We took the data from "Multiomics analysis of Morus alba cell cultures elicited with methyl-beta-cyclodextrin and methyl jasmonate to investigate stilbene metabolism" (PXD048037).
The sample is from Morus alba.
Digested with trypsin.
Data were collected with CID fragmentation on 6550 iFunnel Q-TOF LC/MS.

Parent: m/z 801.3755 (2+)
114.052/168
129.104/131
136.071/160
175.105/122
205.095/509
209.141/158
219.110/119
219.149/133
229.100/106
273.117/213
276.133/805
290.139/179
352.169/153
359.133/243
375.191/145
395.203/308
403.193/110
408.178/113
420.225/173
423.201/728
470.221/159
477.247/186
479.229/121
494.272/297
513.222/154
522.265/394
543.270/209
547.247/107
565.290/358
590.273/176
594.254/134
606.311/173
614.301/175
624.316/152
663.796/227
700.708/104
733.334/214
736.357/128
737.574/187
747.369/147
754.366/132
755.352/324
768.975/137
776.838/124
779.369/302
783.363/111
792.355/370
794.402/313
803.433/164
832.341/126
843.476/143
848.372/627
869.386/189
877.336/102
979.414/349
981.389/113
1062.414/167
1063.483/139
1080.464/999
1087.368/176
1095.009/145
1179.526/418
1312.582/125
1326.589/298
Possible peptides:
1) GFAFVTMDSVEGADR - good, 90%
Modifications: none
Molecular formula: C69H104N18O24S
Precursor error: +10.8 ppm
Bond coverage: 9 of 14
Protein match: Ankyrin repeat domain-containing protein (L484_026610, W9SCJ5)
Fragment assignments:
y5: 547.247
y7: 733.334
y8: 848.372
y9: 979.414
y10: 1080.464
y11: 1179.526
y11++: 590.273
y12: 1326.589
y12++: 663.796
b2: 205.095
b3: 276.133
b4: 423.201
b5: 522.265
b7: 754.366
b8: 869.386
b13: 1312.582
y2-NH3: 273.117
b7-H2O: 736.357
a4: 395.203
a5: 494.272
precursor-H2O++: 792.355
internal FA: 219.110
internal FVTM: 479.229